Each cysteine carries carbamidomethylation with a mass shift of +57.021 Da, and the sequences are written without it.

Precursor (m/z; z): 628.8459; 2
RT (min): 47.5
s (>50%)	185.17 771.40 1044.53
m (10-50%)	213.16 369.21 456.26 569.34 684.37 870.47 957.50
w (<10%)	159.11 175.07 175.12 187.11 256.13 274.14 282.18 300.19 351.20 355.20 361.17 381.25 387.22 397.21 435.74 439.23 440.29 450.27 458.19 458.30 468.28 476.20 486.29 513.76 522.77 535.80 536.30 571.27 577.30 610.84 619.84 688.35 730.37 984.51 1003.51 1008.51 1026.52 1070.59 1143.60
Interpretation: ILNVEKASPDK(+43.01)
Probability correct: 0.25
Lower-ranked matches: none
Measured neutral mass: 1255.677 Da
Marked peaks:
1143.60 → y10
619.84 → precursor-H2O(2+)
440.29 → b4
688.35 → y6

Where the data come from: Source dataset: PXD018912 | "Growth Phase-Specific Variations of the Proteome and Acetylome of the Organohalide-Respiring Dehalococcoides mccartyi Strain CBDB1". Origin (species): Dehalococcoides mccartyi CBDB1. Experimental condition: strain: CBDB1; material: cells; medium: carbonate-buffered synthetic medium with acetate, hydrogen and 1,2,3-trichlorobenzene. Digestion was done with trypsin.